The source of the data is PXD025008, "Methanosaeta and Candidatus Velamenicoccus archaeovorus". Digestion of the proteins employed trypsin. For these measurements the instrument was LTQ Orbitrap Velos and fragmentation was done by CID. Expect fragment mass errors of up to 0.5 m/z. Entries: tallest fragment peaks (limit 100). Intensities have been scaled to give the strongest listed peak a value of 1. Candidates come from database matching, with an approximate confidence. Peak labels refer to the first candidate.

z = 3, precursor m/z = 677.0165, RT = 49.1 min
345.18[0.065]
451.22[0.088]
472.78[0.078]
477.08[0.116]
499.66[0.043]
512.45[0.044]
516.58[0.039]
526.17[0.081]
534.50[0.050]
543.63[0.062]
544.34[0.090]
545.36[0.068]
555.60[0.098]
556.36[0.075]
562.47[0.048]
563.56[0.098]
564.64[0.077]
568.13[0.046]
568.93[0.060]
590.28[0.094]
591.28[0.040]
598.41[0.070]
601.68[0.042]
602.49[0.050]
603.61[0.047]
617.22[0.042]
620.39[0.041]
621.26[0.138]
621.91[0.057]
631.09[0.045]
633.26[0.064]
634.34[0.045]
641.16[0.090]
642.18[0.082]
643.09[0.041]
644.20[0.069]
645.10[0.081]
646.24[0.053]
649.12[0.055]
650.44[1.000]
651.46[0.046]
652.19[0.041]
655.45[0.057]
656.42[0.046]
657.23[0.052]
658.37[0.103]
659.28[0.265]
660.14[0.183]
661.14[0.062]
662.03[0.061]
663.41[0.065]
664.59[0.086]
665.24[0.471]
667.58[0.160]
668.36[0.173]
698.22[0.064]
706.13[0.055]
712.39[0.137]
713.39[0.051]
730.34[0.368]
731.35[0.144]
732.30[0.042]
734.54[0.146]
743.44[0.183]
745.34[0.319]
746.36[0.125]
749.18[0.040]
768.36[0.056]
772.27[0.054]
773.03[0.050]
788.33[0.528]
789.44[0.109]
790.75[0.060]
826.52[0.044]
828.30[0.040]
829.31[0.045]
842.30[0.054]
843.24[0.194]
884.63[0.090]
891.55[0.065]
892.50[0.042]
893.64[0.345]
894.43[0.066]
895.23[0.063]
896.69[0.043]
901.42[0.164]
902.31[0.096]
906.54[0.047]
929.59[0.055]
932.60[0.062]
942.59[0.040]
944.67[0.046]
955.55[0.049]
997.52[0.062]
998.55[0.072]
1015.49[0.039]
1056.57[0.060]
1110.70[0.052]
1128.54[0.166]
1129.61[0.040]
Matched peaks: y3 (345.18), y6 (731.35), y7 (788.33), y8 (901.42), y8++ (451.22), y12++ (650.44), y14++ (743.44), b5 (544.34), b7 (730.34), b10 (1015.49), b11 (1128.54), b12++ (621.26), b16++ (843.24), b17++ (893.64), y14-H2O++ (734.54), b5-H2O (526.17), b7-H2O (712.39), b17-H2O++ (884.63), y6 isotope (732.30), y7 isotope (789.44), y8 isotope (902.31), b11 isotope (1129.61)
Plausible peptides:
1. ISETIGEPSTILGEQETPK (confidence 99%)
Formula: C87H145N21O34 | Bonds covered: 8 of 18 | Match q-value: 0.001 | Precursor neutral mass: 2028.028 Da | Order not shown by the fragments: I1-I5, G6-E7, P8-T10, E14-E16, P18-K19